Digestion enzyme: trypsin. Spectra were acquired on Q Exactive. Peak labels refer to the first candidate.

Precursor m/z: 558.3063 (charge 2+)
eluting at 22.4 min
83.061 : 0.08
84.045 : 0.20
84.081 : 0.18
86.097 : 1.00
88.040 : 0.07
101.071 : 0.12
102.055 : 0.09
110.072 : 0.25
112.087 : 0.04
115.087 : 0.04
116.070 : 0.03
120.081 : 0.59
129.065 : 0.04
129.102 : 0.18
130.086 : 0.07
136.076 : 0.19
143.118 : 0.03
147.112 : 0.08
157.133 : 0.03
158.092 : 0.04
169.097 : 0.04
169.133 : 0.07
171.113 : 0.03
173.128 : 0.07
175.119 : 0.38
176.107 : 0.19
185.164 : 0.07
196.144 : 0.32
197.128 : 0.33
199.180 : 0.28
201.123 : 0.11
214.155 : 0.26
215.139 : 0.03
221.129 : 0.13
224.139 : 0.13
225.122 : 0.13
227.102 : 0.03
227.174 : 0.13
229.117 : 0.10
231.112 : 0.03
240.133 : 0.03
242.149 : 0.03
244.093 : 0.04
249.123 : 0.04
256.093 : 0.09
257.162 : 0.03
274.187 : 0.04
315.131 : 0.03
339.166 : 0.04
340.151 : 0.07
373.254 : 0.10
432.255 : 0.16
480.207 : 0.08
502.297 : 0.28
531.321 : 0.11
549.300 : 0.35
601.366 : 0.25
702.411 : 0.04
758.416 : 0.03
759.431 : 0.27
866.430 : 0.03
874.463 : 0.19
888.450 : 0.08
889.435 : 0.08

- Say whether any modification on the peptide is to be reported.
  None to report.

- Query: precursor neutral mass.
  (m/z − 1.00728) × 2 = 1114.598 Da.

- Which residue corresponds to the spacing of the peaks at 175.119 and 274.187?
  The interval measures 99.068 and matches valine (V), residue mass 99.068.

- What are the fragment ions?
  175.119  y1
274.187  y2
373.254  y3
502.297  y4
601.366  y5
702.411  y6
759.431  y7
874.463  y8
242.149  b2
158.092  y1-NH3
257.162  y2-NH3
224.139  b2-H2O
225.122  b2-NH3
339.166  b3-H2O
340.151  b3-NH3
101.071  a1
214.155  a2
549.300  precursor-H2O 2+
173.128  TV-CO internal
201.123  TV internal
229.117  LD internal
84.045  immonium E-H2O
86.097  immonium L/I
88.040  immonium D
102.055  immonium E
112.087  immonium R-NH3

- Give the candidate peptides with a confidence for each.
  - QLDGTVEVVR: 0.98

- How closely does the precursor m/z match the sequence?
  A theoretical m/z of 558.3064 puts the error at -0.2 ppm.